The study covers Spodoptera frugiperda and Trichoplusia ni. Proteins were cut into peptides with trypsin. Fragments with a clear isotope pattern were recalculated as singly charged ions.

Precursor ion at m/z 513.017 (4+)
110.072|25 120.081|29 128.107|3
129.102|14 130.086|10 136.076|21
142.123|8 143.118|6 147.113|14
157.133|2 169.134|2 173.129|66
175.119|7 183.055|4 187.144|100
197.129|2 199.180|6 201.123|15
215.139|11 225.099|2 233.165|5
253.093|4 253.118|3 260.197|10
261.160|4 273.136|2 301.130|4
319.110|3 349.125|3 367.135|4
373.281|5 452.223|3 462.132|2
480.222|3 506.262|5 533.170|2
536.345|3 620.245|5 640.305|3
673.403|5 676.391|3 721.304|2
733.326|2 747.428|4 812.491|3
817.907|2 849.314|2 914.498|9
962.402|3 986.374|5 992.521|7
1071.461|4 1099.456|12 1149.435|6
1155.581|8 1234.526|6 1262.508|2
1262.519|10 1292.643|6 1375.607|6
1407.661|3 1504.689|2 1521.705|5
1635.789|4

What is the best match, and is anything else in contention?
TISLINDHYGFDHYLLK 0.99

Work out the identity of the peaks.
y(3)++ 187.14; internal IS-CO 173.13; immonium F 120.08; immonium H 110.07; immonium Y 136.08; internal IS 201.12; y(1)+ 147.11; y(1)-H2O+ 129.10; b(2)+ 215.14; y(2)+ 260.20; y(1)-NH3+ 130.09; y(9)+ 1155.58; y(8)+ 992.52; y(10)+ 1292.64; y(12)+ 1521.71; y(5)+ 673.40; y(3)+ 373.28; internal NDH 367.14; internal DH 253.09; internal HY 301.13; y(4)+ 536.35; y(11)+ 1407.66; internal INDH 480.22; y(12)-NH3+ 1504.69; y(13)++ 817.91; internal DH-CO 225.10; internal HY-CO 273.14; b(2)-H2O+ 197.13

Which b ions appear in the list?
b2.